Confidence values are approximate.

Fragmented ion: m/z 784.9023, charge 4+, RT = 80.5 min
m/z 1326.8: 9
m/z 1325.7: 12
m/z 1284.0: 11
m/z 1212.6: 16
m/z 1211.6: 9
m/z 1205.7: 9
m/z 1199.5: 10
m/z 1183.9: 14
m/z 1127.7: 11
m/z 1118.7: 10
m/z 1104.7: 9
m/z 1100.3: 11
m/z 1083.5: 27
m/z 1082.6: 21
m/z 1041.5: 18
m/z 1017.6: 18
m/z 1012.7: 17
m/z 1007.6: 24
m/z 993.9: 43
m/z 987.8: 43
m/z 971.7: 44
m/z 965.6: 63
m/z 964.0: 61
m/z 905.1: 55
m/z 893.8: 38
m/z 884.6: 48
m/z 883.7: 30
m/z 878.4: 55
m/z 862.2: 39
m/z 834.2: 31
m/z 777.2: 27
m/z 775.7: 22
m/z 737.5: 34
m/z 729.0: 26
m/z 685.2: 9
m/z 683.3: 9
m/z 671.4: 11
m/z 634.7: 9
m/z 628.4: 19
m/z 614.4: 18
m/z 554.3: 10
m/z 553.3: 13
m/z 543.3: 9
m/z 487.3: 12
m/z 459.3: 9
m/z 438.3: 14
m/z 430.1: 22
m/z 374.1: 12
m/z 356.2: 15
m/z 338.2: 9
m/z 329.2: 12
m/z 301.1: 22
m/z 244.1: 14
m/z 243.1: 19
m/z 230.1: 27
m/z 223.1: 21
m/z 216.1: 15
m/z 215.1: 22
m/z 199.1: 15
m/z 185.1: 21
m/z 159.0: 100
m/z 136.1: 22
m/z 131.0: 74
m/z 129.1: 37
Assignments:
438.3 y3
553.3 y4
737.5 y6
965.6 y8
1325.7 y23 2+
993.9 y27 3+
1017.6 y28 3+
159.0 b2
230.1 b3
374.1 b5
487.3 b6
884.6 b9
971.7 b10
1199.5 b12
129.1 y1-H2O
356.2 b5-H2O
131.0 a2
459.3 a6
862.2 b25 3+ or b17 2+
1082.6 b11-H2O or y9-H2O
1083.5 y19 2+ or y9-NH3
1100.3 y9 or b11
136.1 immonium Y
Assignment: SAASGIPYHSEVPVSLKEAIC[Dioxidation]EVALDYKK
ID confidence: uncertain
Not ruled out: none

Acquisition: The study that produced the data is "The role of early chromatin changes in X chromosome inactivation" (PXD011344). Species: Mus musculus. The sample: strain: TX1072 female embryonic stem cell line or derived clone; material: embryonic stem cell nuclear extract; extract: anti-FLAG immunoprecipitation, on-bead digest. Digest: trypsin. Instrument: Orbitrap Fusion (fragmentation by HCD). Fragment masses are of low resolution, good to about 0.5 m/z.